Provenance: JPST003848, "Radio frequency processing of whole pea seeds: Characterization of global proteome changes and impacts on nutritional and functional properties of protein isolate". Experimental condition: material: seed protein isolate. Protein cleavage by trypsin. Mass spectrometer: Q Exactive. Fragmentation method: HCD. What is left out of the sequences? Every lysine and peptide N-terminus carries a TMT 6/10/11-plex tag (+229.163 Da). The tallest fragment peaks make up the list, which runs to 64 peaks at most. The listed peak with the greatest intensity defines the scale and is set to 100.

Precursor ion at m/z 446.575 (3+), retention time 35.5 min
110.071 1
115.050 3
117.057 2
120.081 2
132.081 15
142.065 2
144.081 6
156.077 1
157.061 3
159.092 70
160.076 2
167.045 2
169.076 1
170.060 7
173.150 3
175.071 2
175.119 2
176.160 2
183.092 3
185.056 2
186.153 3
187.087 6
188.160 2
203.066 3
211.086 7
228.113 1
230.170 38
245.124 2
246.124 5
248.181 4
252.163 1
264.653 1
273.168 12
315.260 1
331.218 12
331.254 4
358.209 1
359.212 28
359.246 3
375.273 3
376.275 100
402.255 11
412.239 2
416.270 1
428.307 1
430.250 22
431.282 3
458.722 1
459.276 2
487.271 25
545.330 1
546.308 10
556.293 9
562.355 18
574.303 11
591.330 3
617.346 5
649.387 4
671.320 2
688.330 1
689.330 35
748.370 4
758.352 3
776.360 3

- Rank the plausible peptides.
  EAGSDSWK, firm, 99%

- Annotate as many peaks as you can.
  376.28 y1
159.09 Imm-W
230.17 intact tag
689.33 b5
359.21 b1
487.27 b3
430.25 b2
562.36 y2
273.17 y2-NH3^2
331.22 a1
402.26 a2
574.30 b4
546.31 a4
556.29 b4-H2O
649.39 y3
748.37 a6
776.36 b6
359.25 y1-NH3
758.35 b6-H2O
203.07 int(SD)
671.32 b5-H2O
459.28 a3
412.24 b2-H2O
185.06 int(SD-H2O)
175.07 int(SD-CO)
545.33 y2-NH3

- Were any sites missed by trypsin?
  No missed sites.

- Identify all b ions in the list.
  b1, b2, b3, b4, b5 and b6.

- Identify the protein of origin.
  Aldehyde dehydrogenase family 7 member A1 (P25795, Pisum sativum), residues 476 to 483; the same sequence is also encoded elsewhere (other genes: 1).

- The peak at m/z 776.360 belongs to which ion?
  You are looking at b6 at m/z 776.360, which corresponds to the first 6 residues (EAGSDS), charge 1+.